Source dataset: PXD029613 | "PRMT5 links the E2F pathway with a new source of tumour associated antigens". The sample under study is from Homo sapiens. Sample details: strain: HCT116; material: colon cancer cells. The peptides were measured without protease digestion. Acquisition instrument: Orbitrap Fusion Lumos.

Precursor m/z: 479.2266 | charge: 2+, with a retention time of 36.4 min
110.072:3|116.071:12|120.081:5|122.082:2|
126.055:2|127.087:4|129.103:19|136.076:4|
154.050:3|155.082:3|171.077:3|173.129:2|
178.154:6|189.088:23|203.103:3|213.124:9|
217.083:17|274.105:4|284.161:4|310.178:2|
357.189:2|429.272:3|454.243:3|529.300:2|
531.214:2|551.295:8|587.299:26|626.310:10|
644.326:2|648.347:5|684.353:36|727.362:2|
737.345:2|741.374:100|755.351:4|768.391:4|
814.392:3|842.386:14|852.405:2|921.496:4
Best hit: SEGPPRMSP
Reliability: 0.99
Modified residues: none
Formula: C39H64N12O14S
Precursor mass error: +0.1 ppm
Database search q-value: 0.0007
Protein match: Ataxin-2 (ATXN2, Q99700)
Location: 617-625
Taxon: Homo sapiens
Neutral mass: 956.439 Da
Marked peaks:
110.072:3 = ?|116.071:12 = y1|120.081:5 = ?|122.082:2 = ?|
126.055:2 = ?|127.087:4 = internal GP-CO|129.103:19 = ?|136.076:4 = ?|
154.050:3 = ?|155.082:3 = internal GP|171.077:3 = ?|173.129:2 = ?|
178.154:6 = ?|189.088:23 = a2|203.103:3 = y2|213.124:9 = ?|
217.083:17 = b2|274.105:4 = b3|284.161:4 = ?|310.178:2 = ?|
357.189:2 = ?|429.272:3 = ?|454.243:3 = ?|529.300:2 = ?|
531.214:2 = ?|551.295:8 = ?|587.299:26 = y5|626.310:10 = ?|
644.326:2 = ?|648.347:5 = ?|684.353:36 = y6|727.362:2 = a7|
737.345:2 = b7-H2O|741.374:100 = y7|755.351:4 = b7|768.391:4 = ?|
814.392:3 = a8|842.386:14 = b8|852.405:2 = y8-H2O|921.496:4 = ?